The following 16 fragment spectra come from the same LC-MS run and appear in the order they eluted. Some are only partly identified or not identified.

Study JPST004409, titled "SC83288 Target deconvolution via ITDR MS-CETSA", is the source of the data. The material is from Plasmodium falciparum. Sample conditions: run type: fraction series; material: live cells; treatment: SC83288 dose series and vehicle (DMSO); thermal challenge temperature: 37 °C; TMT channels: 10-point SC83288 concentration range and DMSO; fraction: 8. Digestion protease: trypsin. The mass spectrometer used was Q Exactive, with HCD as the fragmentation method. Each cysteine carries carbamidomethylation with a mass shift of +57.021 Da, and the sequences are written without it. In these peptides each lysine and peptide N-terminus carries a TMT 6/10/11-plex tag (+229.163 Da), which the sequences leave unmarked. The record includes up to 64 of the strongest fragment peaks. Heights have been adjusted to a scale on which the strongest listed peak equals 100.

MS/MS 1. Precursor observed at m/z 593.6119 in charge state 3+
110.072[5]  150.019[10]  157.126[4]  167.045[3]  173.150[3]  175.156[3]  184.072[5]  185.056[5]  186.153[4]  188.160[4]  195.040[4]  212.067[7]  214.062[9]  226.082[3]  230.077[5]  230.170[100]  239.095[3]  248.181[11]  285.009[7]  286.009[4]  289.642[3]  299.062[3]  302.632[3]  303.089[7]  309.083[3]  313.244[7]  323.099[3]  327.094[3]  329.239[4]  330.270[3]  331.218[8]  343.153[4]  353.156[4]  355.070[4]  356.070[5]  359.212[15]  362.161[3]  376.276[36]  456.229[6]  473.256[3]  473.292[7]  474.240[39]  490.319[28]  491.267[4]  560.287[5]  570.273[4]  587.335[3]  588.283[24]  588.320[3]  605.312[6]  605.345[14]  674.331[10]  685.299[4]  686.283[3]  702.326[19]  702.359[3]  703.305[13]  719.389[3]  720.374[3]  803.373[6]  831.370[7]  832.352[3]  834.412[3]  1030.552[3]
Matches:
- EDNNENNN[+0.9840]DNK | 55%
- EDNNENN[+0.9840]NDNK | 25%
- EDNN[+0.9840]ENNNDNK | 10%
Labelled peaks, taking the likeliest candidate: DN internal = 230.077; tag ion = 230.170; a1 = 331.218; b1 = 359.212; y1 = 376.276; b2-18 = 456.229; y2-17 = 473.292; b2 = 474.240; y2 = 490.319; a3 = 560.287; b3-18 = 570.273; y3-18 = 587.335; b3 = 588.283; y3-17 = 588.320; y3 = 605.345; a4 = 674.331; b4-17 = 685.299; b4 = 702.326; y4-18 = 702.359; y4 = 720.374; a5 = 803.373; b5 = 831.370; y5 = 834.412

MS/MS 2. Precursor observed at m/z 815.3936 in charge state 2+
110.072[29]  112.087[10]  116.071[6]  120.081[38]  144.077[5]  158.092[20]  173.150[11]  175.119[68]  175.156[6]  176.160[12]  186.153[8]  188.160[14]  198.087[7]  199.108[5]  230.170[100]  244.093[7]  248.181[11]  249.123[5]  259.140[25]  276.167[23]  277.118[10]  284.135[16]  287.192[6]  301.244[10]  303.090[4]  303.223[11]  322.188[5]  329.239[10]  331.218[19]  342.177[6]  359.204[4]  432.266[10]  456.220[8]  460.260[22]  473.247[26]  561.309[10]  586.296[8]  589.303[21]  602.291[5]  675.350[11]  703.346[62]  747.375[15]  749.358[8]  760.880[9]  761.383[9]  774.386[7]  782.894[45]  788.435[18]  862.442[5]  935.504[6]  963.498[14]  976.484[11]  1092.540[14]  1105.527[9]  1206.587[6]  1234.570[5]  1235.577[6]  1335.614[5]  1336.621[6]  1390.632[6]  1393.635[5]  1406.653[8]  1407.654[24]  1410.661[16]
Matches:
- TEENIFENM[+15.9949]TR picked at isotope +1 | 99%
Labelled peaks: imm(R-17) = 112.087; imm(F) = 120.081; y1-17 = 158.092; y1 = 175.119; tag ion = 230.170; y2-17 = 259.140; y2 = 276.167; a1 = 303.223; b1 = 331.218; y3-64 = 359.204; a2 = 432.266; b2 = 460.260; y4-64 = 473.247; a3 = 561.309; b3 = 589.303; y5-64 = 602.291; a4 = 675.350; b4 = 703.346; y6-64 = 749.358; precursor-64^2+ = 782.894; y7-64 = 862.442; a6 = 935.504; b6 = 963.498; y8-64 = 976.484; b7 = 1092.540; y9-64 = 1105.527; b8 = 1206.587; y10-64 = 1234.570; y10-64 M+1 = 1235.577; b9-18 = 1335.614; b9-18 M+1 = 1336.621

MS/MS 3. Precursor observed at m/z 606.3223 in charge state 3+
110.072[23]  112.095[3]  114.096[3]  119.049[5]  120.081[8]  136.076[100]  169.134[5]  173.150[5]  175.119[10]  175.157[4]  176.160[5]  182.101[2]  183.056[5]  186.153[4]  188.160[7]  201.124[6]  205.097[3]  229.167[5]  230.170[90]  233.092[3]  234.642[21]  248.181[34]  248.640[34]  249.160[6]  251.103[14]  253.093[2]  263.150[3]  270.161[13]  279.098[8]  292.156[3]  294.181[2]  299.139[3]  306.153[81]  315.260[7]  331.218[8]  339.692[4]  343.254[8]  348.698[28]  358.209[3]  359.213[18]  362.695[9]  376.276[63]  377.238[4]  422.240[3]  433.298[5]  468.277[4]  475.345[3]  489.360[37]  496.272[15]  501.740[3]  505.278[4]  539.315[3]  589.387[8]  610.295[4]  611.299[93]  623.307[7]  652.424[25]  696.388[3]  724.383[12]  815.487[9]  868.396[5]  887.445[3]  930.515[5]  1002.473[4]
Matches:
- EHDIYN[+0.9840]YYLK | 90%
Labelled peaks: imm(H) = 110.072; imm(Y) = 136.076; tag ion = 230.170; b2^2+ = 248.640; YN[+0.9840]-28 internal = 251.103; HD internal = 253.093; YN[+0.9840] internal = 279.098; b3^2+ = 306.153; a1 = 331.218; b1 = 359.213; b4^2+ = 362.695; y1 = 376.276; a2 = 468.277; y2 = 489.360; b2 = 496.272; b6^2+ = 501.740; b3 = 611.299; y3 = 652.424; a4 = 696.388; b4 = 724.383; y4 = 815.487; b5 = 887.445; y5 = 930.515; b6 = 1002.473

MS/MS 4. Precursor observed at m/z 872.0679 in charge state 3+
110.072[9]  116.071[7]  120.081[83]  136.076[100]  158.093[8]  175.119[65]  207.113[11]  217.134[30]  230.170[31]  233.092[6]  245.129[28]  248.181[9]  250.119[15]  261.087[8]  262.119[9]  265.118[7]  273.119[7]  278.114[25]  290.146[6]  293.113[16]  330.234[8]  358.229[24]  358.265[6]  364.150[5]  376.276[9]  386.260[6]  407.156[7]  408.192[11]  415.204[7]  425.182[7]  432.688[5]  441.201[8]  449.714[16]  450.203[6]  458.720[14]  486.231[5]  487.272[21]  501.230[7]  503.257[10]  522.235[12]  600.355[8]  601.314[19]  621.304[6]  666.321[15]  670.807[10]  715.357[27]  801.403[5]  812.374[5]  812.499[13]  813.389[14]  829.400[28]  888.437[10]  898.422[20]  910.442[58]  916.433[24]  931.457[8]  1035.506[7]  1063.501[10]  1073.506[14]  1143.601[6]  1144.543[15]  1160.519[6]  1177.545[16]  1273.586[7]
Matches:
- QENNNSFNYEAYPFYNVDR picked at isotope +1 | 99%
Labelled peaks: imm(F) = 120.081; imm(Y) = 136.076; y1-17 = 158.093; y1 = 175.119; PF-28 internal = 217.134; tag ion = 230.170; PF internal = 245.129; NY-28 internal = 250.119; FN internal = 262.119; YE-28 internal = 265.118; y2-17 = 273.119; NY internal = 278.114; y2 = 290.146; YE internal = 293.113; a1 = 330.234; b1 = 358.229; YEA internal = 364.150; NYE internal = 407.156; YPF internal = 408.192; FNY internal = 425.182; y4-17 = 486.231; b2 = 487.272; y4 = 503.257; PFYN internal = 522.235; b3 = 601.314; PFYNV internal = 621.304; y5 = 666.321; b4 = 715.357; a5 = 801.403; b5-17 = 812.374; y6 = 813.389; b5 = 829.400; a6 = 888.437; b6-18 = 898.422; y7 = 910.442; b6 = 916.433; a7 = 1035.506; b7 = 1063.501; y8 = 1073.506; y9 = 1144.543; b8-17 = 1160.519; b8 = 1177.545; y10 = 1273.586

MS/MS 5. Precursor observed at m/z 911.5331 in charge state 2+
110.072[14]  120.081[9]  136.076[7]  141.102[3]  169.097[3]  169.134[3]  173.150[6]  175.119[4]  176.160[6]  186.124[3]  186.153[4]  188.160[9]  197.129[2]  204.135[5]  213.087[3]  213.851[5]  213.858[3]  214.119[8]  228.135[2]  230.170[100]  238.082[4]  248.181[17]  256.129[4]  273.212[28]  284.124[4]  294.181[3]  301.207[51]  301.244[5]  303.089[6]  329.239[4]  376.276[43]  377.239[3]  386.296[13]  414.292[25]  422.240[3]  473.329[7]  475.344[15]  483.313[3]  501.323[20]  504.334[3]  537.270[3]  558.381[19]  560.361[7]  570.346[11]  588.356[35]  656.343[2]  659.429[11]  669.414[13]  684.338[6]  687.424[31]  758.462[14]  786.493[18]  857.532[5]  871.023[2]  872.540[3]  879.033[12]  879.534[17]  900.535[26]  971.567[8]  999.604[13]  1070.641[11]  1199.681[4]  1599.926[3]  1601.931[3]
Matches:
- AISSVVNVAEM[+15.9949]VK picked at isotope +1 | 99%
Labelled peaks: VN-28 internal = 186.124; VN internal = 214.119; tag ion = 230.170; a1 = 273.212; b1 = 301.207; y1 = 376.276; a2 = 386.296; b2 = 414.292; a3 = 473.329; y2 = 475.344; b3-18 = 483.313; b3 = 501.323; y3-64 = 558.381; a4 = 560.361; b4-18 = 570.346; b4 = 588.356; a5 = 659.429; b5-18 = 669.414; b5 = 687.424; y5-64 = 758.462; b6 = 786.493; y6-64 = 857.532; a7 = 872.540; precursor-64^2+ = 879.033; precursor-64^2+ M+1 = 879.534; b7 = 900.535; y7-64 = 971.567; b8 = 999.604; b9 = 1070.641; b10 = 1199.681

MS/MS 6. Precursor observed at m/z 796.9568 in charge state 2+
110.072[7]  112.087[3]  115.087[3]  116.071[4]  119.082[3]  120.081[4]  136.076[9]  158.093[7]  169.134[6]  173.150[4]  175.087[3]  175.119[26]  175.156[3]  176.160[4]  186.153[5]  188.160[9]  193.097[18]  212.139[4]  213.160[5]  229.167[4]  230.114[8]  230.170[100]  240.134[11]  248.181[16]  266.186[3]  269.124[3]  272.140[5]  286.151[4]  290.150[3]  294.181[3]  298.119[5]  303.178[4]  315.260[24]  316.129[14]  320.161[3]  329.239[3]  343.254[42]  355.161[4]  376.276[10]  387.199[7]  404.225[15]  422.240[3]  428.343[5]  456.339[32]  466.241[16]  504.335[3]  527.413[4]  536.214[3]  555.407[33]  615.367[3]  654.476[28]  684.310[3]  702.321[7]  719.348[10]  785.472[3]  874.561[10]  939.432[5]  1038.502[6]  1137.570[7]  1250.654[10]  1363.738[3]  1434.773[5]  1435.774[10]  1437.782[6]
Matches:
- LANSIGLIDAGYR picked at isotope +1 | 55%
Labelled peaks: imm(R-17) = 112.087; imm(Y) = 136.076; y1-17 = 158.093; y1 = 175.119; tag ion = 230.170; a1 = 315.260; b1 = 343.254; y7^2+ = 404.225; y4 = 466.241; b4 = 615.367; b6 = 785.472

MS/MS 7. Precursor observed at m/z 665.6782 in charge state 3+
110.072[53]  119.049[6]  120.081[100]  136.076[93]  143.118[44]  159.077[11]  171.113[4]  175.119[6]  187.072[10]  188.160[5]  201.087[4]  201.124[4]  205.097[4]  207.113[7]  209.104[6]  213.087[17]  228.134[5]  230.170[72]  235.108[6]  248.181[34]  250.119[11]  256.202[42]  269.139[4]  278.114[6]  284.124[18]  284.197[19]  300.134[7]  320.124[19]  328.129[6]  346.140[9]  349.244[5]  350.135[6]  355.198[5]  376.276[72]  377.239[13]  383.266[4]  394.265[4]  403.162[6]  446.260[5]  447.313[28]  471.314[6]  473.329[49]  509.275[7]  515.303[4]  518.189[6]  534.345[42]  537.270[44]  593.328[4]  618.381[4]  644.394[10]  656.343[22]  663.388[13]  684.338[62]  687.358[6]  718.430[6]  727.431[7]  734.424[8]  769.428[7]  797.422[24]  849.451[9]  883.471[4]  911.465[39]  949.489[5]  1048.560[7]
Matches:
- FCFINYADAESAK picked at isotope +1 | 99%
Labelled peaks: imm(F) = 120.081; imm(Y) = 136.076; SA internal = 159.077; AD internal = 187.072; AE internal = 201.087; YA-28 internal = 207.113; IN internal = 228.134; tag ion = 230.170; YA internal = 235.108; NY-28 internal = 250.119; NY internal = 278.114; a1 = 349.244; YAD internal = 350.135; y1 = 376.276; b1 = 377.239; y2 = 447.313; a2 = 509.275; y3 = 534.345; b2 = 537.270; a3 = 656.343; y4 = 663.388; b3 = 684.338; y5 = 734.424; a4 = 769.428; b4 = 797.422; y6 = 849.451; a5 = 883.471; b5 = 911.465

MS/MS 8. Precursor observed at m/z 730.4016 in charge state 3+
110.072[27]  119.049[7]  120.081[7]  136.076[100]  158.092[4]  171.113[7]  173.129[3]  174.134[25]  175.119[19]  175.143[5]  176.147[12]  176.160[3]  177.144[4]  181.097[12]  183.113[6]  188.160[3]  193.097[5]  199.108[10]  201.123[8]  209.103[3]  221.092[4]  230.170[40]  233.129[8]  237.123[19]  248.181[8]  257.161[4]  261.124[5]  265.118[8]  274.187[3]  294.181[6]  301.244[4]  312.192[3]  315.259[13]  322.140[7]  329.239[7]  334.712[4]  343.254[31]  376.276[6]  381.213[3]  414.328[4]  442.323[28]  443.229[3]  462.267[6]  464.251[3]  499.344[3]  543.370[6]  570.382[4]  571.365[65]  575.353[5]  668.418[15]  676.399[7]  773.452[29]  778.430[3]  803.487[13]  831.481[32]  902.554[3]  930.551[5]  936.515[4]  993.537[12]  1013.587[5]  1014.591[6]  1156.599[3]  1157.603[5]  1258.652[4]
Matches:
- IVEPYVTYGYPTLSTVR picked at isotope +2 | 99%
Labelled peaks: imm(Y) = 136.076; y1-17 = 158.092; PT-28 internal = 171.113; VT-28 internal = 173.129; y1 = 175.119; PT-18 internal = 181.097; VT-18 internal = 183.113; YG-28 internal = 193.097; PT internal = 199.108; VT internal = 201.123; YG internal = 221.092; tag ion = 230.170; PY-28 internal = 233.129; TY-28 internal = 237.123; y2-17 = 257.161; PY internal = 261.124; TY internal = 265.118; y2 = 274.187; PTL-18 internal = 294.181; PTL internal = 312.192; a1 = 315.259; TYG internal = 322.140; b1 = 343.254; a2 = 414.328; b2 = 442.323; y4 = 462.267; a3 = 543.370; b3 = 571.365; y5 = 575.353; b4 = 668.418; y6 = 676.399; y7 = 773.452; a5 = 803.487; b5 = 831.481; a6 = 902.554; b6 = 930.551; y8 = 936.515; y9 = 993.537; b7-18 = 1013.587; b7-18 M+1 = 1014.591; y10 = 1156.599; y10 M+1 = 1157.603

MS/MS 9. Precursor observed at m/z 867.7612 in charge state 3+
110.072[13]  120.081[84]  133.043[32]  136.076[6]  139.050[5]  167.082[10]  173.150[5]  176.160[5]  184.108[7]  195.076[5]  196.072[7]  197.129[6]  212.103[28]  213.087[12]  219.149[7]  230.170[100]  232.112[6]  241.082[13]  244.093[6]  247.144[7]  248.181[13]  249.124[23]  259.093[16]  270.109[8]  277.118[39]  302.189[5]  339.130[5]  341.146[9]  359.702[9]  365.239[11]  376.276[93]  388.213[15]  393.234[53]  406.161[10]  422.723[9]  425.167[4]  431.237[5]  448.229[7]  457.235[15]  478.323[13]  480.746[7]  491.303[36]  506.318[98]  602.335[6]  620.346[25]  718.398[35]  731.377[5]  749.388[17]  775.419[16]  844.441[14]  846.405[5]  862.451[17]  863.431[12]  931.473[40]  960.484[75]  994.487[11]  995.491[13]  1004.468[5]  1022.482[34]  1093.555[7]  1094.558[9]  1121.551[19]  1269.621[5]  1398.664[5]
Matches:
- YLPDGSCVFEEIPNEEDK picked at isotope +2 | 99%
Labelled peaks: imm(F) = 120.081; imm(C(cam)) = 133.043; imm(Y) = 136.076; PN-28 internal = 184.108; PN internal = 212.103; PD internal = 213.087; VF-28 internal = 219.149; tag ion = 230.170; EE-18 internal = 241.082; NE internal = 244.093; VF internal = 247.144; FE-28 internal = 249.124; EE internal = 259.093; PDG internal = 270.109; FE internal = 277.118; PNE internal = 341.146; a1 = 365.239; y1 = 376.276; b1 = 393.234; FEE internal = 406.161; a2 = 478.323; y6^2+ = 480.746; y2 = 491.303; b2 = 506.318; y3-18 = 602.335; y3 = 620.346; b4 = 718.398; y4-18 = 731.377; y4 = 749.388; b5 = 775.419; b6-18 = 844.441; y5-17 = 846.405; b6 = 862.451; y5 = 863.431; y6 = 960.484; a7 = 994.487; a7 M+1 = 995.491; b7-18 = 1004.468; b7 = 1022.482; a8 = 1093.555; a8 M+1 = 1094.558; b8 = 1121.551

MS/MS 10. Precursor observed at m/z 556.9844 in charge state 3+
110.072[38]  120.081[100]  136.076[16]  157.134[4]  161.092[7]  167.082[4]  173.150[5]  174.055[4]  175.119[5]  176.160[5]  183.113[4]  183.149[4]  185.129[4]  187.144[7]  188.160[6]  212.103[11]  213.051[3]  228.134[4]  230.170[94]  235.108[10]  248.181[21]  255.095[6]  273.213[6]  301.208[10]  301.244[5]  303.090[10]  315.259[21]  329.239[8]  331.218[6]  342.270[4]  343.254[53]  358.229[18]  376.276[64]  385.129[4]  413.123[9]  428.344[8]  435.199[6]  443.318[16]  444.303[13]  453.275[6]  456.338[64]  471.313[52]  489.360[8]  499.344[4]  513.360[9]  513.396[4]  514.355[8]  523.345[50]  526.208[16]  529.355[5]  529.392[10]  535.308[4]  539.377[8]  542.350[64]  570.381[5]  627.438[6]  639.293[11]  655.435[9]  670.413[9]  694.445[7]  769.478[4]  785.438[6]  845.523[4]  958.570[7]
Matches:
- AGLALNDN[+0.9840]FFK | 90%
Labelled peaks: imm(F) = 120.081; LA-28 internal = 157.134; LA internal = 185.129; LN internal = 228.134; tag ion = 230.170; a1 = 273.213; b1 = 301.208; b2 = 358.229; y1 = 376.276; a3 = 443.318; b3 = 471.313; a4 = 514.355; y2 = 523.345; b4 = 542.350; a5 = 627.438; b5 = 655.435; y3 = 670.413; b6 = 769.478; y4 = 785.438

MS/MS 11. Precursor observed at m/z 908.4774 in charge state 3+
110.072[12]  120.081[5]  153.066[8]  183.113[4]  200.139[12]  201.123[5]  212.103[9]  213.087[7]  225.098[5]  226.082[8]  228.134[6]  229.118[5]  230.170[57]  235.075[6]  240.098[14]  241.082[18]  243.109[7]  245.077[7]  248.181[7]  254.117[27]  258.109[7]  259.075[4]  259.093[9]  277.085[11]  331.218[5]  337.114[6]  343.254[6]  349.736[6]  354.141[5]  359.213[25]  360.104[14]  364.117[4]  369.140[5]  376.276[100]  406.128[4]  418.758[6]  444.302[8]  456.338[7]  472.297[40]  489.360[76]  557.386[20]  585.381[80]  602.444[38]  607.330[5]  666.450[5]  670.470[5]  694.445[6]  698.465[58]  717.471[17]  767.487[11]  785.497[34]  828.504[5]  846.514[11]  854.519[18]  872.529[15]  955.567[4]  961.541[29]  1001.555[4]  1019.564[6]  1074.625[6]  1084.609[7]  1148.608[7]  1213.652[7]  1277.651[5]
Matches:
- ELLLSSM[+15.9949]EEEQNIDEDIIK picked at isotope +1 | 99%
Labelled peaks: LS-18 internal = 183.113; NI-28 internal = 200.139; LS internal = 201.123; NI internal = 228.134; ID internal = 229.118; tag ion = 230.170; SM[+15.9949] internal = 235.075; EQ-18 internal = 240.098; EE-18 internal = 241.082; QN internal = 243.109; DE internal = 245.077; EQ internal = 258.109; M[+15.9949]E-18 internal = 259.075; EE internal = 259.093; M[+15.9949]E internal = 277.085; a1 = 331.218; b1 = 359.213; DED internal = 360.104; SM[+15.9949]E internal = 364.117; y1 = 376.276; M[+15.9949]EE internal = 406.128; a2 = 444.302; b2 = 472.297; y2 = 489.360; a3 = 557.386; b3 = 585.381; y3 = 602.444; a4 = 670.470; b4 = 698.465; y4 = 717.471; b5-18 = 767.487; b5 = 785.497; y5-18 = 828.504; y5 = 846.514; b6-18 = 854.519; b6 = 872.529; b7-64 = 955.567; y6 = 961.541; b7-18 = 1001.555; b7 = 1019.564; y7 = 1074.625; b8-64 = 1084.609; b8 = 1148.608; b9-64 = 1213.652; b9 = 1277.651

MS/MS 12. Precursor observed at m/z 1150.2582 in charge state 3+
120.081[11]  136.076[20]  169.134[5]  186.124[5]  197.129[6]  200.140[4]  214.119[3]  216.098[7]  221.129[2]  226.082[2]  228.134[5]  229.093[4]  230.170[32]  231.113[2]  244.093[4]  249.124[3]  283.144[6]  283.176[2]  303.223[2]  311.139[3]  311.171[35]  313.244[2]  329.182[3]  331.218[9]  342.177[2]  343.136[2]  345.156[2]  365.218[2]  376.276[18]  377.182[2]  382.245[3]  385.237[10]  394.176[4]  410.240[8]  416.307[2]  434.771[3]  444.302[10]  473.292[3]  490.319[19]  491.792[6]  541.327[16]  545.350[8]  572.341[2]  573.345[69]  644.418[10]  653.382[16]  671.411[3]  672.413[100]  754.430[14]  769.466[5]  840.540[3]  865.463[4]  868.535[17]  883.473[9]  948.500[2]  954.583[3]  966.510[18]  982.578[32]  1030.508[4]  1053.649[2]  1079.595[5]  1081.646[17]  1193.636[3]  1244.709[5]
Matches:
- TLEVPVNVYFTNINENNNIM[+15.9949]ETYNK picked at isotope +1 | 95%
Labelled peaks: imm(F) = 120.081; imm(Y) = 136.076; VP-28 internal = 169.134; VN-28 internal = 186.124; VP internal = 197.129; NI-28 internal = 200.140; VN internal = 214.119; TN internal = 216.098; FT-28 internal = 221.129; NE-18 internal = 226.082; NI internal = 228.134; NN internal = 229.093; tag ion = 230.170; FT-18 internal = 231.113; NE internal = 244.093; FT internal = 249.124; YF-28 internal = 283.144; a1 = 303.223; YF internal = 311.139; PVN internal = 311.171; TNI internal = 329.182; b1 = 331.218; NIN internal = 342.177; NNN internal = 343.136; y1 = 376.276; NVY internal = 377.182; VPVN internal = 410.240; a2 = 416.307; b2 = 444.302; y2-17 = 473.292; y2 = 490.319; a3 = 545.350; b3 = 573.345; a4 = 644.418; y3 = 653.382; b4 = 672.413; y4 = 754.430; b5 = 769.466; a6 = 840.540; y5-18 = 865.463; b6 = 868.535; y5 = 883.473; a7 = 954.583; y6-64 = 966.510; b7 = 982.578; y6 = 1030.508; a8 = 1053.649; y7-64 = 1079.595; b8 = 1081.646; y8-64 = 1193.636; b9 = 1244.709

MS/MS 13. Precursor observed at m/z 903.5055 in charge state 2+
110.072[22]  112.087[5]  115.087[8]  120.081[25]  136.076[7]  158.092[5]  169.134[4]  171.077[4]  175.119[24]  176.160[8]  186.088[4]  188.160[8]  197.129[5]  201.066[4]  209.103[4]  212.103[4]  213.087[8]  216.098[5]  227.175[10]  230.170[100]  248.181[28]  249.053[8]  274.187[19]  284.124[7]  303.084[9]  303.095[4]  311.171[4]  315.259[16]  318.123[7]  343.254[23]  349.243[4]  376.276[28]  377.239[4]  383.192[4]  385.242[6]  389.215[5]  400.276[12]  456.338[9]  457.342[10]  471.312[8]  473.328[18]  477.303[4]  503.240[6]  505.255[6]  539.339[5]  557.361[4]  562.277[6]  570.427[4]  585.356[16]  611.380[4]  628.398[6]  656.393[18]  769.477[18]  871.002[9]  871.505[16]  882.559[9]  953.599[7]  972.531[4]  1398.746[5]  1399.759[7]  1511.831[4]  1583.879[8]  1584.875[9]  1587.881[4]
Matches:
- LGANAILAISM[+15.9949]AVCR picked at isotope +1 | 99%
Labelled peaks: imm(R-17) = 112.087; y1-17 = 158.092; y1 = 175.119; tag ion = 230.170; a1 = 315.259; y2-17 = 318.123; b1 = 343.254; LAIS internal = 385.242; b2 = 400.276; b3 = 471.312; y4 = 505.255; a4 = 557.361; b4 = 585.356; a5 = 628.398; b5 = 656.393; b6 = 769.477; precursor-64^2+ = 871.002; precursor-64^2+ M+1 = 871.505; b7 = 882.559; b8 = 953.599; y9-64 = 972.531; y14-64 = 1398.746; y14-64 M+1 = 1399.759

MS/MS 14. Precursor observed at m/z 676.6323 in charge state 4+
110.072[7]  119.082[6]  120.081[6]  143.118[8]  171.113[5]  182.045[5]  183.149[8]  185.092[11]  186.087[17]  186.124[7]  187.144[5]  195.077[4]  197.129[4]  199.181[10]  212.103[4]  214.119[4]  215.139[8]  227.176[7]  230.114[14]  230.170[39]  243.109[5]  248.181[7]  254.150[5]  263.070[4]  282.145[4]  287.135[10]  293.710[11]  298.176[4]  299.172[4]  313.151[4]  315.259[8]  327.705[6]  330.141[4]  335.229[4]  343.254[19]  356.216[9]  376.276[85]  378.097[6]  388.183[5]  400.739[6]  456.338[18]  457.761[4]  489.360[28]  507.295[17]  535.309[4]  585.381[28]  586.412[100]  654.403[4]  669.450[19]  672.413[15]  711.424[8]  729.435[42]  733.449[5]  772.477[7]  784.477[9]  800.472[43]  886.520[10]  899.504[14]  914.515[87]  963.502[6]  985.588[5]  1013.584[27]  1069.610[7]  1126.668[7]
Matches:
- ILESGANVILTTQGIDDM[+15.9949]PLK picked at isotope +1 | 99%
Labelled peaks: GI-28 internal = 143.118; GI internal = 171.113; AN internal = 186.087; NV-28 internal = 186.124; LT-28 internal = 187.144; LT-18 internal = 197.129; IL-28 internal = 199.181; TQ-18 internal = 212.103; NV internal = 214.119; LT internal = 215.139; IL internal = 227.176; TQ internal = 230.114; tag ion = 230.170; GAN internal = 243.109; DM[+15.9949] internal = 263.070; TQG internal = 287.135; y3^2+ = 293.710; QGI internal = 299.172; a1 = 315.259; SGAN internal = 330.141; b1 = 343.254; y1 = 376.276; DDM[+15.9949] internal = 378.097; TTQG internal = 388.183; b2 = 456.338; y2 = 489.360; b3 = 585.381; y3 = 586.412; b4-18 = 654.403; y4-64 = 669.450; b4 = 672.413; b5-18 = 711.424; b5 = 729.435; y4 = 733.449; a6 = 772.477; y5-64 = 784.477; b6 = 800.472; a7 = 886.520; y6-64 = 899.504; b7 = 914.515; y6 = 963.502; a8 = 985.588; b8 = 1013.584; y8-64 = 1069.610; b9 = 1126.668

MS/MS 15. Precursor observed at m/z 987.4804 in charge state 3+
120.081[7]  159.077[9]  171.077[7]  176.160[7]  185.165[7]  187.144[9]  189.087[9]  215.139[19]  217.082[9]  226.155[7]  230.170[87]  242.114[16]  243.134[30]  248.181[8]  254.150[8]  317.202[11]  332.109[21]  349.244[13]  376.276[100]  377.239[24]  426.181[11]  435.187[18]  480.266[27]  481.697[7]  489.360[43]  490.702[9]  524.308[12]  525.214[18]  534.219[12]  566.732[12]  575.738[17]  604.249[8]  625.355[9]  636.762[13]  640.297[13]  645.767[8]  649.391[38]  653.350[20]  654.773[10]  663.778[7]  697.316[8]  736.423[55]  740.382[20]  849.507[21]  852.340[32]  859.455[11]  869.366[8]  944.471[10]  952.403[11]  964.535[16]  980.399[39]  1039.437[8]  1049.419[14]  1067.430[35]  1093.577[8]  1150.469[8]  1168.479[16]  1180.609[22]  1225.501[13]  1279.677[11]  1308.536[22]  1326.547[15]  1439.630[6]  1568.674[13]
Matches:
- SYCNDQ[-17.0265]STGTLEIVSEDLSCLK | 65%
- SYCN[-17.0265]DQSTGTLEIVSEDLSCLK | 10%
Labelled peaks, taking the likeliest candidate: TG internal = 159.077; ST-18 internal = 171.077; TL-28 internal = 187.144; ST internal = 189.087; TL internal = 215.139; SE internal = 217.082; tag ion = 230.170; LE internal = 243.134; b1 = 317.202; SED internal = 332.109; y1 = 376.276; b2 = 480.266; y2 = 489.360; b3 = 640.297; y3 = 649.391; y4 = 736.423; y5 = 849.507; b5-17 = 852.340; b5 = 869.366; a6 = 952.403; y6 = 964.535; b6 = 980.399; a7 = 1039.437; b7-18 = 1049.419; b7 = 1067.430; y7 = 1093.577; b8-18 = 1150.469; b8 = 1168.479; y8 = 1180.609; b9 = 1225.501; y9 = 1279.677; b10-18 = 1308.536; b10 = 1326.547; b11 = 1439.630; b12 = 1568.674

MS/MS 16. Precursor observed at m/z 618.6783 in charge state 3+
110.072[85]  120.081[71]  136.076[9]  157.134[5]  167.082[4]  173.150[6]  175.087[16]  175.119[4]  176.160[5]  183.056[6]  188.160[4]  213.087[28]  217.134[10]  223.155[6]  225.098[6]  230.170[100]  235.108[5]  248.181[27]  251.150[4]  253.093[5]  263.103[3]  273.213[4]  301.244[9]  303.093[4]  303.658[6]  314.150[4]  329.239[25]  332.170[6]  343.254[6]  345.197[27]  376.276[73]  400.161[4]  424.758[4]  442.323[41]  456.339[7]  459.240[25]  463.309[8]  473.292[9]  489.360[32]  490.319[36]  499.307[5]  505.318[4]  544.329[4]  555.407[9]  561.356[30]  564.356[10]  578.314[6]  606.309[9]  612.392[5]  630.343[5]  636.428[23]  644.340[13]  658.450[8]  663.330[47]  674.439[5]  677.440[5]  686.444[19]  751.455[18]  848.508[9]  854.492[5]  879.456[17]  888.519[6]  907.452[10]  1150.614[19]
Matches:
- N[+0.9840]NFGPFVPN[+0.9840]FLK | 98%
Labelled peaks: imm(F) = 120.081; tag ion = 230.170; b1 = 345.197; y1 = 376.276; y5^2+ = 424.758; b2 = 459.240; y2 = 489.360; a3 = 578.314; b3 = 606.309; y3 = 636.428; b4 = 663.330; y4 = 751.455; y5 = 848.508; a6 = 879.456; b6 = 907.452